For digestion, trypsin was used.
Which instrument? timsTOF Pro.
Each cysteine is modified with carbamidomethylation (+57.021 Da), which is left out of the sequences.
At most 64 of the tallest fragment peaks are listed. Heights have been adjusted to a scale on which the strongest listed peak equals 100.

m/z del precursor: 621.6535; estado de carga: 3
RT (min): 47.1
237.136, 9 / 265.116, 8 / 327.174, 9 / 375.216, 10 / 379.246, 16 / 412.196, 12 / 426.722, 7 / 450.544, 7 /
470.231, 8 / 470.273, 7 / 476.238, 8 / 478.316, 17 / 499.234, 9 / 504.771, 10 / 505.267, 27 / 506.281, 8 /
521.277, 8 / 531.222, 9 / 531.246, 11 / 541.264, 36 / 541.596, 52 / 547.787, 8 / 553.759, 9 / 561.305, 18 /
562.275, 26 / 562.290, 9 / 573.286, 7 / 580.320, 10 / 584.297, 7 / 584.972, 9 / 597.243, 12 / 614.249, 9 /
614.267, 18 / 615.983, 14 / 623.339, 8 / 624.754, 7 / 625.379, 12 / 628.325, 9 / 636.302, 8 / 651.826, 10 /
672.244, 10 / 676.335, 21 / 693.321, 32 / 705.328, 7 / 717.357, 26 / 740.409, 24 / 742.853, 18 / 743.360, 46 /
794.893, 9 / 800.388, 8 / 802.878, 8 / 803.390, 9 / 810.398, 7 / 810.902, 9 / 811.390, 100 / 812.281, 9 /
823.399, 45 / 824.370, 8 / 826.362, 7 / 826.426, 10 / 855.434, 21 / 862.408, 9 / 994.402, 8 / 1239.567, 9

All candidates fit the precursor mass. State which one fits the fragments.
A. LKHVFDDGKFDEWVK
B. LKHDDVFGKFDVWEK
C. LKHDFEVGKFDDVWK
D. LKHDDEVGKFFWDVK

Choice A (LKHVFDDGKFDEWVK).

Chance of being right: 99%
Fragment assignments: 237.14 internal HV; 379.25 b3; 412.20 y6 2+; 478.32 b4; 499.23 internal HVFD; 504.77 y8 2+; 541.26 y13 3+; 541.60 y13 3+ iso1; 553.76 y9-NH3 2+; 561.31 y4; 562.28 y9 2+; 615.98 precursor-NH3 3+; 625.38 b5; 651.83 b11 2+; 676.34 y5; 693.32 y11 2+; 740.41 b6; 742.85 y12 2+; 800.39 b13-H2O 2+; 802.88 y13-NH3 2+; 811.39 y13 2+; 823.40 y6; 855.43 b7